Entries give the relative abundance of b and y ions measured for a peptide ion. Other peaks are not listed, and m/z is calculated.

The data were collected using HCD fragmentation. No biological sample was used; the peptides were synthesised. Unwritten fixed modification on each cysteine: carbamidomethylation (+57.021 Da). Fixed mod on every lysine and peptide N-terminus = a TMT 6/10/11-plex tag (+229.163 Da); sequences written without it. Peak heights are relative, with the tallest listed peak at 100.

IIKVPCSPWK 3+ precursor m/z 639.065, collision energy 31
330.208 ... 8 = y(3)^2
343.254 ... 16 = b(1)
373.724 ... 2 = y(4)^2
376.276 ... 11 = y(1)
407.302 ... 29 = b(3)^2
456.338 ... 16 = b(2)
456.836 ... 100 = b(4)^2
502.265 ... 13 = y(6)^2
505.362 ... 2 = b(5)^2
562.355 ... 6 = y(2)
585.378 ... 45 = b(6)^2
628.894 ... 39 = b(7)^2
659.408 ... 39 = y(3)
730.428 ... 12 = y(8)^2
746.440 ... 18 = y(4)
770.460 ... 6 = b(9)^2
786.970 ... 27 = y(9)^2
813.596 ... 6 = b(3)
906.471 ... 5 = y(5)
912.665 ... 12 = b(4)
1003.523 ... 64 = y(6)
1102.592 ... 5 = y(7)
1169.748 ... 1 = b(6)
1256.780 ... 3 = b(7)

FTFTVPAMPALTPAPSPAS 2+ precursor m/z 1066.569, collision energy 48
177.087 ... 9 = y(2)
274.140 ... 100 = y(3)
361.172 ... 14 = y(4)
377.239 ... 47 = b(1)
458.225 ... 12 = y(5)
478.286 ... 59 = b(2)
529.262 ... 2 = y(6)
625.355 ... 65 = b(3)
726.402 ... 95 = b(4)
825.471 ... 43 = b(5)
922.524 ... 5 = b(6)
993.561 ... 12 = b(7)
1124.601 ... 2 = b(8)

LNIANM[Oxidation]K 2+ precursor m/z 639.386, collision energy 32
343.254 ... 100 = b(1)
376.276 ... 42 = y(1)
457.297 ... 82 = b(2)
523.311 ... 11 = y(2)
570.381 ... 71 = b(3)
637.354 ... 25 = y(3)
641.418 ... 56 = b(4)
708.391 ... 48 = y(4)
755.461 ... 34 = b(5)
821.475 ... 16 = y(5)
902.497 ... 10 = b(6)
935.518 ... 48 = y(6)